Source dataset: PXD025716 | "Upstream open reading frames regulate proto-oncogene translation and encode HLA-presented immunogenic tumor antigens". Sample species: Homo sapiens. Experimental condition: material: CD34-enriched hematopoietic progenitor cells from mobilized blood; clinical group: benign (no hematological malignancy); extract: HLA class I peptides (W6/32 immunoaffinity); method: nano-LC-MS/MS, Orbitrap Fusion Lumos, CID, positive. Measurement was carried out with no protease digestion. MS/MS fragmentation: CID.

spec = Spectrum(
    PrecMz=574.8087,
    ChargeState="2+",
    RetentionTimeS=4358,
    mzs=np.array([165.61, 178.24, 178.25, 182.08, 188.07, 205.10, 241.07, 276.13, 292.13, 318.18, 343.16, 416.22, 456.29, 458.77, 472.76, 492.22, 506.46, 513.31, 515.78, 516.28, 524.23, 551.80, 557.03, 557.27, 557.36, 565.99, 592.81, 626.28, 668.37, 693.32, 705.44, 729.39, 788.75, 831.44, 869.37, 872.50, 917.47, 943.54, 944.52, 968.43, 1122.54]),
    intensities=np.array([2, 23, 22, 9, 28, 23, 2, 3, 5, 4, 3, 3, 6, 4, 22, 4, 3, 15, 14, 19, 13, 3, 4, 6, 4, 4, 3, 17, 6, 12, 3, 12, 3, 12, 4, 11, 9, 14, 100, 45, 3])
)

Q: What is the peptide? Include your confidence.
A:
#1 VSRIPDYLW - firm

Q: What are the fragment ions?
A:
y1 +W 205.10
y2 +L 318.18
y5 +PDY 693.32
b4 456.29
b6 +PD 668.37
b7 +Y 831.44
b7²⁺ 416.22
b8 +L 944.52
b8²⁺ 472.76
Likely interfering peptide: FSDLYNEVY (2+, m/z 575.26): y1 182.08, y4 524.23, b5 626.28, b7 869.37, b8 968.43